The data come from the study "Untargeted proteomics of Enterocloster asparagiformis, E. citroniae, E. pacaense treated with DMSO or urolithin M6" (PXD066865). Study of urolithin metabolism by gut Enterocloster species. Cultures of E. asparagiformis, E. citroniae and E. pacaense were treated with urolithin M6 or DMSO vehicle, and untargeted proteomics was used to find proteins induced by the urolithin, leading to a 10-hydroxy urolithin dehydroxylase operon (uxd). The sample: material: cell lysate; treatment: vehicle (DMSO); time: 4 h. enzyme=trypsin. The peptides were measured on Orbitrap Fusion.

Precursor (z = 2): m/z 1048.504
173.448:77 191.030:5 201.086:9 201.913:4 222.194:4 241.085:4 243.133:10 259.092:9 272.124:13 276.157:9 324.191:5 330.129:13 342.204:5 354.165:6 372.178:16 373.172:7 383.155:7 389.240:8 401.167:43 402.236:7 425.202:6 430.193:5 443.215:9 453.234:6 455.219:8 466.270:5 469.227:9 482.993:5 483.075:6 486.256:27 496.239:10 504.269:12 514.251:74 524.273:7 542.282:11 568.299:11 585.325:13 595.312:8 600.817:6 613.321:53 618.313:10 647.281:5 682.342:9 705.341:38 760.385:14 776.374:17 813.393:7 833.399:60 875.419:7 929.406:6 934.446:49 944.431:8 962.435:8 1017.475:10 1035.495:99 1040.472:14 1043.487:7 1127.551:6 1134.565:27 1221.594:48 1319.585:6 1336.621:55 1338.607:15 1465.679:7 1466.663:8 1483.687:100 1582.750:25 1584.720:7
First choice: AAEELVFDSVTTGASNDIEK, 99%
Modified residues: none
Calculated monoisotopic mass: 2094.9957 Da
Intensity explained: 79%
Measured neutral mass: 2094.993 Da
Fragment ions: 276.157: y2, 389.240: y3, 504.269: y4, 618.313: y5, 705.341: y6, 776.374: y7, 833.399: y8, 934.446: y9, 1035.495: y10, 1134.565: y11, 1221.594: y12, 1336.621: y13, 1483.687: y14, 1582.750: y15, 272.124: b3, 401.167: b4, 514.251: b5, 613.321: b6, 760.385: b7, 875.419: b8, 962.435: b9, 486.256: y4-H2O, 1017.475: y10-H2O, 1319.585: y13-NH3, 1465.679: y14-H2O, 1466.663: y14-NH3, 383.155: b4-H2O, 496.239: b5-H2O, 595.312: b6-H2O, 944.431: b9-H2O, 373.172: a4, 585.325: a6, 201.086: int(AE), 243.133: int(EL), 259.092: int(EE), 324.191: int(ELV-H2O), 330.129: int(AEE), 342.204: int(ELV), 354.165: int(EEL-H2O), 372.178: int(EEL), 430.193: int(SNDI), 443.215: int(AEEL)